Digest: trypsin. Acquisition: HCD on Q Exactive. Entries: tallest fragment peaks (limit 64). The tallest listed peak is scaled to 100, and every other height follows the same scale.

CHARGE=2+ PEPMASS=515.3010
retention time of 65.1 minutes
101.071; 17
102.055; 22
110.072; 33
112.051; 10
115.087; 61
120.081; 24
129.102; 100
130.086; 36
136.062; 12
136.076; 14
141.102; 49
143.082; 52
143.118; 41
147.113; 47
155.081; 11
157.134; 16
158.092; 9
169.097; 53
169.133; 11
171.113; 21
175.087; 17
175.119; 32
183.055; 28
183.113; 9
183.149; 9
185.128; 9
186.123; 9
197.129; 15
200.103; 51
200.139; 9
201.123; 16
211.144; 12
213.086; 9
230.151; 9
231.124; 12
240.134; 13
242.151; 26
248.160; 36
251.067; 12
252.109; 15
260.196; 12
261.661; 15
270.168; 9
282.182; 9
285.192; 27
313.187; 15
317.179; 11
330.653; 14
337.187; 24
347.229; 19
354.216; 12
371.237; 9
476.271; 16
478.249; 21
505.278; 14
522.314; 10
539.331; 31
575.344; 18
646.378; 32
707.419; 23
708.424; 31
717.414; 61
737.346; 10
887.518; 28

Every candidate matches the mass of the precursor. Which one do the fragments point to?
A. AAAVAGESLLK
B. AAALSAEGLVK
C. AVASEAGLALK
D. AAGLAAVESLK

(D)
Count the b and y ions that match: 7 for A, 3 for B, 4 for C and 11 for D.

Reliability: almost certain
Marked peaks: 147.113 (y1 +K), 260.196 (y2 +L), 347.229 (y3 +S), 476.271 (y4 +E), 575.344 (y5 +V), 646.378 (y6 +A), 717.414 (y7 +A), 887.518 (y9 +GL), 143.082 (b2 +AA), 200.103 (b3 +G), 313.187 (b4 +L), 129.102 (y1-18), 130.086 (y1-17), 115.087 (a2), 285.192 (a4), 242.151 (AGL internal), 102.055 (E immonium)